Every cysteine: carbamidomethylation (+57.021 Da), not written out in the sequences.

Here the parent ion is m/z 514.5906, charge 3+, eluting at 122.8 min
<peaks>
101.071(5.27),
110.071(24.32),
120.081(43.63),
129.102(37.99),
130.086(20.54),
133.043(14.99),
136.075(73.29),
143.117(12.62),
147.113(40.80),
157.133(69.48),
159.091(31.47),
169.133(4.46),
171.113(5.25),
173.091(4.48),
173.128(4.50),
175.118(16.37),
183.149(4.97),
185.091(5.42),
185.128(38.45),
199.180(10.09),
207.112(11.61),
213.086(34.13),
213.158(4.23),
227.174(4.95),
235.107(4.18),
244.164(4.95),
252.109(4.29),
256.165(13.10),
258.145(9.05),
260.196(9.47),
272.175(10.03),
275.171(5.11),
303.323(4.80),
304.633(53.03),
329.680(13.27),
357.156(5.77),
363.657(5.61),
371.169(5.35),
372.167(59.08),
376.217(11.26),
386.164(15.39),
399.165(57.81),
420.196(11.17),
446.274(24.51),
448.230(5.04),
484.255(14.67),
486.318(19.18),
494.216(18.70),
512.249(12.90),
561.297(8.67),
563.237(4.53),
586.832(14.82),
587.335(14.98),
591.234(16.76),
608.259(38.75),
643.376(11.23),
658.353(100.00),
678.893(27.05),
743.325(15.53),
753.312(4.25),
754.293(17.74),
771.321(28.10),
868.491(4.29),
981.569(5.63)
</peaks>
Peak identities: 147.11 [y1 +K], 260.20 [y2 +L], 446.27 [y3 +W], 561.30 [y4 +N(+0.98)], 658.35 [y5 +P], 329.68 [y5++], 357.16 [b3 +CPV], 494.22 [b4 +H], 608.26 [b5 +N], 304.63 [b5++], 771.32 [b6 +Y], 386.16 [b6++], 129.10 [y1-H2O], 130.09 [y1-NH3], 591.23 [b5-NH3], 753.31 [b6-H2O], 754.29 [b6-NH3], 133.04 [a1], 743.33 [a6], 185.09 [PN(+0.98)-CO internal], 213.09 [PN(+0.98) internal], 252.11 [HN internal], 399.17 [PN(+0.98)W internal], 448.23 [PVHN internal], 512.25 [IPN(+0.98)W internal], 110.07 [H immonium], 136.08 [Y immonium], 159.09 [W immonium]
Candidate peptides:
#1 CPVHNYIPN(+0.98)WLK - high
Modifications: deamidation on N9
Calculated monoisotopic mass: 1540.7497 Da
Mass error: +0.2 ppm
Bond coverage: 9 of 11
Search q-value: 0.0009
Neutral mass: 1540.750 Da

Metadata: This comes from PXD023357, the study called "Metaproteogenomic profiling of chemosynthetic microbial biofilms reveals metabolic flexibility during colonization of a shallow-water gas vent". Digestion was done with trypsin.